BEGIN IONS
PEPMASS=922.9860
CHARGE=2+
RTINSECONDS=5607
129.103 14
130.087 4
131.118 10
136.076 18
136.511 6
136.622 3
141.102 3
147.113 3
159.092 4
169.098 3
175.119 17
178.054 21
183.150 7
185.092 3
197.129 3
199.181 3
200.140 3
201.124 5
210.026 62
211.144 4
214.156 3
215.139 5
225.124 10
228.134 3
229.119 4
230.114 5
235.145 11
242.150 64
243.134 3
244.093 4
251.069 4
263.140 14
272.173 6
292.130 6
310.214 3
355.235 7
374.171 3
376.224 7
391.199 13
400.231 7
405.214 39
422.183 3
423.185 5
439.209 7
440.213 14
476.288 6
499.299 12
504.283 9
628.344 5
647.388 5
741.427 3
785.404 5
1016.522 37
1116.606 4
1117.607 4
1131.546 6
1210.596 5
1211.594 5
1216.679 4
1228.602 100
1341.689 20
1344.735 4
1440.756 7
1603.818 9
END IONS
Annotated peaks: 175.119 y1 +R, 400.231 y4 +GPA, 499.299 y5 +V, 628.344 y6 +E, 741.427 y7 +L, 1016.522 y10 +GSM, 1131.546 y11 +D, 1228.602 y12 +P, 1341.689 y13 +L, 1440.756 y14 +V, 1603.818 y15 +Y, 242.150 b2 +IQ, 405.214 b3 +Y, 504.283 b4 +V, 1210.596 y12-H2O, 225.124 b2-NH3, 214.156 a2, 476.288 a4, 141.102 internal PA-CO, 169.098 internal PA, 183.150 internal LP-CO, 201.124 internal EV-CO, 211.144 internal LP, 215.139 internal LE-CO, 229.119 internal EV, 235.145 internal YV-CO, 243.134 internal LE, 263.140 internal YV, 292.130 internal QY, 310.214 internal VLP, 376.224 internal YVL, 391.199 internal QYV, 136.076 Imm-Y, 1211.594 y12-H2O 13C
Candidates:
1) IQYVLPDGSMLEVGPAR (prob. 0.99)
Modifications: none; Molecular formula: C82H133N21O25S; Theoretical neutral mass: 1843.9502 Da; Precursor error: +3.9 ppm; Bond coverage: 11 of 16; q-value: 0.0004

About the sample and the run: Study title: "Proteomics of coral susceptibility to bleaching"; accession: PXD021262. Sample conditions: organism: Montipora capitata; material: coral tissue and skeletal matrix. The protease used was trypsin. The peptide ions were fragmented by HCD; the mass spectrometer was Q Exactive.